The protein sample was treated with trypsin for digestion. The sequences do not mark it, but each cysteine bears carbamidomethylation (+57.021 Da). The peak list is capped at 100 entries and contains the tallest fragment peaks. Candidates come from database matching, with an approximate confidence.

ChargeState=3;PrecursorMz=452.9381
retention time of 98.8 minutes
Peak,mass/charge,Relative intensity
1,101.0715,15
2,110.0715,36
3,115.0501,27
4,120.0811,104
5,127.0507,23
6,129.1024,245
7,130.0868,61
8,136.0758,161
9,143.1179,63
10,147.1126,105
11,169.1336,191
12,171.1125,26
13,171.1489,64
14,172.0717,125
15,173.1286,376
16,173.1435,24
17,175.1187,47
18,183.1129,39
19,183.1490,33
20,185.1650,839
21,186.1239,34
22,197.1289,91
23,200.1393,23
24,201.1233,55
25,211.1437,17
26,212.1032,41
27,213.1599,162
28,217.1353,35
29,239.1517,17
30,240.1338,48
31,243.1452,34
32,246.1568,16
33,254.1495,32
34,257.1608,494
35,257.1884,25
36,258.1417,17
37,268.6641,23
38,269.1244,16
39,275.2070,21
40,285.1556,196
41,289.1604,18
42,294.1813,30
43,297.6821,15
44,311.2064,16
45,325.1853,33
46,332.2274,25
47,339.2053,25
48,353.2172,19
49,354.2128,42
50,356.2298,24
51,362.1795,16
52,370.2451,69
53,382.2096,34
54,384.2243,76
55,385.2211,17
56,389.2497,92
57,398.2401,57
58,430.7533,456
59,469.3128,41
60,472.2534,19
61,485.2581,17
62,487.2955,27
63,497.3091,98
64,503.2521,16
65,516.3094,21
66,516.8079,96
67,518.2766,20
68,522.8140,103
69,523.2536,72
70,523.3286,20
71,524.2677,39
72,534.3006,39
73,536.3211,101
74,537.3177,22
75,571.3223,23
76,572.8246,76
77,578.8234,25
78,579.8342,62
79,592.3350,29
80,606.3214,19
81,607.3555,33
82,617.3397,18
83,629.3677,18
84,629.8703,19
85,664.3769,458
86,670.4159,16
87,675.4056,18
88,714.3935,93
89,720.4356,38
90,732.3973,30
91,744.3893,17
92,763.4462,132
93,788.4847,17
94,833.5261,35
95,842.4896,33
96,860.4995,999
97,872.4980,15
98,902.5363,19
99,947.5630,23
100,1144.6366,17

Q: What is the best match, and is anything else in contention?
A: VIGGGLPVGAFGGKK (99%)

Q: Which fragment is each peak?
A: 860.4995 [y9]; 185.1650 [a2]; 664.3769 [y7]; 430.7533 [y9 2+]; 129.1024 [y1-H2O]; 285.1556 [internal IGGG]; 169.1336 [internal PV-CO]; 213.1599 [b2]; 763.4462 [y8]; 172.0717 [internal GGG]; 147.1126 [y1]; 120.0811 [imm. F]; 536.3211 [y5]; 497.3091 [b6]; 389.2497 [y4]; 197.1289 [internal PV]; 572.8246 [y13 2+]; 384.2243 [b5]; 143.1179 [internal IG-CO]; 130.0868 [y1-NH3]; 469.3128 [a6]; 243.1452 [internal GGK]; 186.1239 [internal GK]; 607.3555 [y6]; 183.1490 [internal LP-CO]; 325.1853 [internal GGLP]; 254.1495 [internal PVG]; 115.0501 [internal GG]; 487.2955 [y10 2+]; 171.1125 [internal IG]; 332.2274 [y3]; 356.2298 [a5]; 268.6641 [y5 2+]; 275.2070 [y2]; 629.8703 [y14 2+ isotope]; 472.2534 [internal PVGAF]; 629.3677 [y14 2+]; 211.1437 [internal LP]; 1144.6366 [y13]

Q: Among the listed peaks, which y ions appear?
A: y1, y2, y3, y4, y5, y6, y7, y8, y9, y10, y13 and y14.

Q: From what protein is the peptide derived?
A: Glutamate-1-semialdehyde 2,1-aminomutase 1 (hemL1, P0C1P8), residues 268 to 282; the same sequence is also encoded elsewhere (other genes: 1).

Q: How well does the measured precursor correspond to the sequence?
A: Computed m/z 452.9381, giving 0.0 ppm error.

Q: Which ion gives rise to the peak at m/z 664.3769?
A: The ion at m/z 664.3769 is y7, corresponding to the last 7 residues (GAFGGKK), charge 1+.